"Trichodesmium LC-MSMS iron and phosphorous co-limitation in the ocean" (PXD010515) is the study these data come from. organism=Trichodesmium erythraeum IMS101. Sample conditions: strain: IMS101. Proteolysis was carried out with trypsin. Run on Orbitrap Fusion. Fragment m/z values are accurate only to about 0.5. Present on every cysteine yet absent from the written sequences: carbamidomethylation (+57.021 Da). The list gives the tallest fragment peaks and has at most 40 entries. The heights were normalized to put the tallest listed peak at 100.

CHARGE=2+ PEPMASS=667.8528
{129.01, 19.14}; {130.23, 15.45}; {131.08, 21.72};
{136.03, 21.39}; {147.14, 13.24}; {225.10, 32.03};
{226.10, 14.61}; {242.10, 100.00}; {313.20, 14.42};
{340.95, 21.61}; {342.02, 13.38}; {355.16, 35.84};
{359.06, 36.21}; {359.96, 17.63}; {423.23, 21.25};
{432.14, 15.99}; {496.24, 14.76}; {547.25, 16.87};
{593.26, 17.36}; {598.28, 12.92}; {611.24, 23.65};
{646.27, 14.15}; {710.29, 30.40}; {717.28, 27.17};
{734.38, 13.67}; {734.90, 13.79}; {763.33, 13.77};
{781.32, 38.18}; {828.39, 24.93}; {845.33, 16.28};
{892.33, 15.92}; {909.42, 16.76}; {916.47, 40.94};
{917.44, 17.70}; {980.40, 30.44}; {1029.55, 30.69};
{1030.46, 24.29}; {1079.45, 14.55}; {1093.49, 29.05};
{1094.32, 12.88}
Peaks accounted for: y1-H2O = 129.01; y1 = 147.14; b2-NH3 = 225.10; b2 = 242.10; b3 = 355.16; y4 = 496.24; y10^2+ = 547.25; y5-H2O = 593.26; y5 = 611.24; y6 = 710.29; y7-H2O = 763.33; y7 = 781.32; y8-NH3 = 892.33; y8 = 909.42; y9 = 980.40; y10 = 1093.49; y10 M+1 = 1094.32
Call: LQLAQAVDM(ox)TTK
Certainty: 99%
PTMs: oxidation on M9
Mass error: -0.1 ppm
Matched intensity: 50%
Cleavages seen: 8 of 11
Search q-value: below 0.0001
Source protein: N-acetylmuramic acid 6-phosphate etherase (murQ, Q119L1)
Residues: 50-61
Organism: Trichodesmium erythraeum
Stretches of unproven order: L1-Q2, M9-T11